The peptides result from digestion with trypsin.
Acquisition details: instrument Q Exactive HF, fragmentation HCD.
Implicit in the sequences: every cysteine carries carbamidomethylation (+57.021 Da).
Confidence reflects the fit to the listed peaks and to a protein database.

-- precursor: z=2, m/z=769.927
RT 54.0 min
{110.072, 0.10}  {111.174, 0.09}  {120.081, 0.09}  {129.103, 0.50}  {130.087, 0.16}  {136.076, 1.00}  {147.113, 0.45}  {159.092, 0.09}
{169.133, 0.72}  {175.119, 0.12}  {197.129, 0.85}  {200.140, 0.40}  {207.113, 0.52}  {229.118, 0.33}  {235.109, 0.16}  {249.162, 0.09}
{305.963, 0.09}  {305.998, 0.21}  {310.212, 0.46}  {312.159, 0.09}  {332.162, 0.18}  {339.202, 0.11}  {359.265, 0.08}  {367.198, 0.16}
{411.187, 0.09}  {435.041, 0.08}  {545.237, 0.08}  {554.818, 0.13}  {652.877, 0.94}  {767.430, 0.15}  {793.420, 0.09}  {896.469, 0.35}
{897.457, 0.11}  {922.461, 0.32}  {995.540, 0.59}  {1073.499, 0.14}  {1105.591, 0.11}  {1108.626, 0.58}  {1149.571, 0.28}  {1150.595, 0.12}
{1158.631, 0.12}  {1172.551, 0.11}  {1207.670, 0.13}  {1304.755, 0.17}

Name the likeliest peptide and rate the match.
AYPVLVEKESYIK
Match probability: 0.99

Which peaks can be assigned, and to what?
y1-H2O: 129.103
y1-NH3: 130.087
immonium Y: 136.076
y1: 147.113
int. PV-CO: 169.133
int. PV: 197.129
a2: 207.113
int. VE: 229.118
b2: 235.109
int. PVL: 310.212
b3: 332.162
y9(2+): 554.818
y11(2+): 652.877
y6: 767.430
y7: 896.469
y8: 995.540
y9: 1108.626
y11: 1304.755

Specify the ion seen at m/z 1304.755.
m/z 1304.755 is labelled y11, which refers to the last 11 residues (PVLVEKESYIK), charge 1+.

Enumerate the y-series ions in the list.
y1, y6, y7, y8, y9 and y11.